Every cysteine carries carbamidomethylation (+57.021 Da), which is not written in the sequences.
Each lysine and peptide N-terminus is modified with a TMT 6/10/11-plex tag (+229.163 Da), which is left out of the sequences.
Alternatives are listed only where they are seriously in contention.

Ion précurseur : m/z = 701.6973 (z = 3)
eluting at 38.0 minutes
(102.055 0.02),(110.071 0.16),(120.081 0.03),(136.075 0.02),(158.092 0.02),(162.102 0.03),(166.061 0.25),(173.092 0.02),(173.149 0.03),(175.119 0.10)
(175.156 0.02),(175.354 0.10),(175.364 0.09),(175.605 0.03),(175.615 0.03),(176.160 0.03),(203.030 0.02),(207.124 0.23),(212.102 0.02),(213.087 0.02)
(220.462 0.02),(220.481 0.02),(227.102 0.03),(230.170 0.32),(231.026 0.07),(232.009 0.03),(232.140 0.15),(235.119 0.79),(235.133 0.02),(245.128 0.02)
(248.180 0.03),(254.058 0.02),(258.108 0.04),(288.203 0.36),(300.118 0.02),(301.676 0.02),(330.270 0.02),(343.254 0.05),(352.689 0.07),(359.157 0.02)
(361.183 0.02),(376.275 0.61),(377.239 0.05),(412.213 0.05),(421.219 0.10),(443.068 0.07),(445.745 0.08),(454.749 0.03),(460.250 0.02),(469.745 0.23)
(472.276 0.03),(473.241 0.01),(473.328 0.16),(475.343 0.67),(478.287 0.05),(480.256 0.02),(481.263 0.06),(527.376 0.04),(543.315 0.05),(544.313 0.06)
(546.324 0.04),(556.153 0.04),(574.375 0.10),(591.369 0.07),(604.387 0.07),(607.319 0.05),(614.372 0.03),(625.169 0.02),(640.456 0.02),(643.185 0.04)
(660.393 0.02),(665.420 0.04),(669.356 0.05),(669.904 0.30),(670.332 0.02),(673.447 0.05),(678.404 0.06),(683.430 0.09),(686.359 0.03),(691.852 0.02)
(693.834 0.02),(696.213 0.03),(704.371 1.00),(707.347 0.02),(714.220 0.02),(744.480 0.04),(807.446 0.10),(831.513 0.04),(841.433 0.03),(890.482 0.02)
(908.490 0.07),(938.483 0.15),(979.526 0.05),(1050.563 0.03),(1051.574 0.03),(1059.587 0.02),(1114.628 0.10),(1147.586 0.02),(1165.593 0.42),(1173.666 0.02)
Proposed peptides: {"FTLSETAADPHPFVEGR": 0.99}
Modified residues: only the fixed ones
Chemical formula: C92[13C]4H144N23[15N]O29
Calculated monoisotopic mass: 2102.0636 Da
Intensity explained: 39%
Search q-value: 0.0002
Observed mass: 2102.070 Da
Residues the ladder does not order: none
What each peak is:
y6: 704.371
b9: 1165.593
intact tag: 230.170
y8^2: 469.745
immonium H: 110.071
y2: 232.140
y8: 938.483
b5: 807.446
y7^2: 421.219
y1: 175.119
b3: 591.369
y6^2: 352.689
b6: 908.490
b4: 678.404
b2: 478.287
b1: 377.239
y5: 607.319
b7: 979.526
y7-H2O^2: 412.213
AAD internal: 258.108
y7: 841.433
b8 M+1: 1051.574
b8: 1050.563
y6-H2O: 686.359
immonium F: 120.081
b9-H2O: 1147.586
y3: 361.183
immonium E: 102.055
b6-H2O: 890.482
PHPFVE internal: 707.347
y1-NH3: 158.092
b4-H2O: 660.393
TAAD internal: 359.157
y4: 460.250
PFVE internal: 473.241

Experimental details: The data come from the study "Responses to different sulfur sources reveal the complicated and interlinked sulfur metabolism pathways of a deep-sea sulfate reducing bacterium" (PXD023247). Organism of origin: Oceanidesulfovibrio marinus. Sample conditions: run type: fraction series; strain: CS1; material: cells. The proteins underwent trypsin digestion. Recorded with HCD fragmentation (instrument: Q Exactive Plus).